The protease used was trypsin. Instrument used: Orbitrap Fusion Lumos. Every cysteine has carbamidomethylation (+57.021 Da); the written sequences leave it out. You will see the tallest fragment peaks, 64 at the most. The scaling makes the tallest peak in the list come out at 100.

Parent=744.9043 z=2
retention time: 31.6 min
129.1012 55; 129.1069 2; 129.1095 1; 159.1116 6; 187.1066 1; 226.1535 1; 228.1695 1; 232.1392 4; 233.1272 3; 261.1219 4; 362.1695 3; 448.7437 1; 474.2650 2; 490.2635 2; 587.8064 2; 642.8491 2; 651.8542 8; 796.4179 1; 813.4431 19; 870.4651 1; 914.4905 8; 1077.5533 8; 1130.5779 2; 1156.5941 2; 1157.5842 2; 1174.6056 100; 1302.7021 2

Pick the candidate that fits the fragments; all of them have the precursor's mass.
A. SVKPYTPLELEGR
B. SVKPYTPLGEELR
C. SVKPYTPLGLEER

Choice A (SVKPYTPLELEGR). The matched b and y ions number 10 for A, 8 for B and 8 for C.

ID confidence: 99%
Matched peaks: a2 at 159.1116; b2 at 187.1066; KP internal at 226.1535; VK internal at 228.1695; y2 at 232.1392; PY-CO internal at 233.1272; PY internal at 261.1219; PYT internal at 362.1695; y8-H2O(2+) at 448.7437; y4 at 474.2650; KPYT internal at 490.2635; y10(2+) at 587.8064; y11-H2O(2+) at 642.8491; y11(2+) at 651.8542; y7-NH3 at 796.4179; y7 at 813.4431; y8 at 914.4905; y9 at 1077.5533; y10-H2O at 1156.5941; y10-NH3 at 1157.5842; y10 at 1174.6056; y11 at 1302.7021